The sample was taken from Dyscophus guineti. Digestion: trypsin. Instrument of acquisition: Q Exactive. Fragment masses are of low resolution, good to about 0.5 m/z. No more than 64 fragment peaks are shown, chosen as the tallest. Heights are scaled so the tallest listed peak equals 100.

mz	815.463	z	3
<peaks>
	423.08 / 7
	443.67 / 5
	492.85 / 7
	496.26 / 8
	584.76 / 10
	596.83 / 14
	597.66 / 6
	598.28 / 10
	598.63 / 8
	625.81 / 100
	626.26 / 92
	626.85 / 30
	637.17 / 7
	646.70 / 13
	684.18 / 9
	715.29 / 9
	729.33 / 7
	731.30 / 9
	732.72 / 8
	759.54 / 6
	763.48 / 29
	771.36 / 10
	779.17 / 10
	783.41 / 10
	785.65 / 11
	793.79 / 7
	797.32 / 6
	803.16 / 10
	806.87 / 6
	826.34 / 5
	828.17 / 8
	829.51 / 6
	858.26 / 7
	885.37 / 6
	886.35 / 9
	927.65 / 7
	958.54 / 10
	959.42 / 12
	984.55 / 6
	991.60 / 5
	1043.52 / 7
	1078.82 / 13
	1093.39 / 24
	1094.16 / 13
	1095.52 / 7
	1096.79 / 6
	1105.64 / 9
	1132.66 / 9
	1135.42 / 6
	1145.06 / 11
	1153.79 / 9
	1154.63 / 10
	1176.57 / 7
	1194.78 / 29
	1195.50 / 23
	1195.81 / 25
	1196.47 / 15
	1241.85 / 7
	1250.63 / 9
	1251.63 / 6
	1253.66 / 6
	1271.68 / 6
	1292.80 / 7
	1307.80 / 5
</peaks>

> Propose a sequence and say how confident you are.
- VGKDETVRVPIPPEVGSEPVVIK (99%)

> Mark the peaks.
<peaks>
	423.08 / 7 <?>
	443.67 / 5 <?>
	492.85 / 7 <b9++>
	496.26 / 8 <?>
	584.76 / 10 <?>
	596.83 / 14 <?>
	597.66 / 6 <?>
	598.28 / 10 <b11++>
	598.63 / 8 <?>
	625.81 / 100 <y12++>
	626.26 / 92 <?>
	626.85 / 30 <?>
	637.17 / 7 <?>
	646.70 / 13 <b12++>
	684.18 / 9 <y6>
	715.29 / 9 <?>
	729.33 / 7 <b7>
	731.30 / 9 <y14++>
	732.72 / 8 <?>
	759.54 / 6 <b14++>
	763.48 / 29 <y21+++>
	771.36 / 10 <y7>
	779.17 / 10 <?>
	783.41 / 10 <?>
	785.65 / 11 <?>
	793.79 / 7 <?>
	797.32 / 6 <?>
	803.16 / 10 <?>
	806.87 / 6 <?>
	826.34 / 5 <?>
	828.17 / 8 <?>
	829.51 / 6 <?>
	858.26 / 7 <?>
	885.37 / 6 <b8>
	886.35 / 9 <?>
	927.65 / 7 <y9>
	958.54 / 10 <y18++>
	959.42 / 12 <?>
	984.55 / 6 <b9>
	991.60 / 5 <?>
	1043.52 / 7 <b20++>
	1078.82 / 13 <?>
	1093.39 / 24 <b21++>
	1094.16 / 13 <?>
	1095.52 / 7 <?>
	1096.79 / 6 <?>
	1105.64 / 9 <?>
	1132.66 / 9 <?>
	1135.42 / 6 <?>
	1145.06 / 11 <y21++>
	1153.79 / 9 <y11>
	1154.63 / 10 <?>
	1176.57 / 7 <?>
	1194.78 / 29 <b11>
	1195.50 / 23 <?>
	1195.81 / 25 <?>
	1196.47 / 15 <?>
	1241.85 / 7 <?>
	1250.63 / 9 <y12>
	1251.63 / 6 <y12 isotope>
	1253.66 / 6 <?>
	1271.68 / 6 <?>
	1292.80 / 7 <?>
	1307.80 / 5 <?>
</peaks>

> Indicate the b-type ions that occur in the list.
b7, b8, b9, b11, b12, b14, b20 and b21.

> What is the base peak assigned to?
You are looking at y12++ at m/z 625.81, which corresponds to the last 12 residues (PPEVGSEPVVIK), charge 2+.